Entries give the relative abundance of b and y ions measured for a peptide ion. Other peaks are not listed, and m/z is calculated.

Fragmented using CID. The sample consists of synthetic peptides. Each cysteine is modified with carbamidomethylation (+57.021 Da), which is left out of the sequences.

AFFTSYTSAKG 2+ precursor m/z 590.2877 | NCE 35
  204.134 [0.050] (y2)
  219.113 [0.210] (b2)
  275.171 [0.040] (y3)
  357.177 [0.020] (y7 2+)
  362.203 [0.160] (y4)
  366.181 [0.170] (b3)
  463.251 [0.230] (y5)
  467.229 [0.220] (b4)
  481.235 [0.430] (y9 2+)
  552.772 [0.580] (b10 2+)
  554.261 [0.230] (b5)
  554.769 [0.130] (y10 2+)
  626.314 [0.270] (y6)
  713.346 [0.370] (y7)
  717.324 [0.190] (b6)
  814.394 [0.610] (y8)
  818.372 [0.100] (b7)
  905.404 [0.030] (b8)
  961.463 [1.000] (y9)
  976.441 [0.160] (b9)

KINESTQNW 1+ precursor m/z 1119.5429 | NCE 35
  319.140 [0.020] (y2)
  356.229 [0.030] (b3)
  447.199 [0.020] (y3)
  485.272 [0.150] (b4)
  548.246 [0.020] (y4)
  572.304 [0.170] (b5)
  635.278 [0.030] (y5)
  673.352 [0.290] (b6)
  764.321 [0.060] (y6)
  801.410 [0.850] (b7)
  878.364 [0.150] (y7)
  915.453 [1.000] (b8)
  991.448 [0.100] (y8)

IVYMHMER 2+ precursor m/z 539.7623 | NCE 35
  175.119 [0.020] (y1)
  213.160 [0.120] (b2)
  286.634 [0.110] (y4 2+)
  304.162 [0.030] (y2)
  352.154 [0.020] (y5 2+)
  376.223 [0.110] (b3)
  433.686 [1.000] (y6 2+)
  435.202 [0.140] (y3)
  483.220 [0.210] (y7 2+)
  507.264 [0.020] (b4)
  572.261 [0.350] (y4)
  644.323 [0.060] (b5)
  703.301 [0.280] (y5)
  775.363 [0.020] (b6)
  866.365 [0.800] (y6)
  904.406 [0.040] (b7)
  965.433 [0.030] (y7)

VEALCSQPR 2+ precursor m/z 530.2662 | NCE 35
  175.119 [0.030] (y1)
  229.118 [0.440] (b2)
  272.172 [0.440] (y2)
  300.155 [0.330] (b3)
  324.150 [0.050] (y5 2+)
  380.692 [0.020] (y6 2+)
  400.230 [0.110] (y3)
  413.239 [0.200] (b4)
  416.211 [0.250] (y7 2+)
  480.732 [0.100] (y8 2+)
  487.262 [0.380] (y4)
  573.270 [0.130] (b5)
  647.293 [0.860] (y5)
  660.302 [0.050] (b6)
  760.377 [0.370] (y6)
  788.361 [0.280] (b7)
  831.414 [1.000] (y7)
  960.457 [0.030] (y8)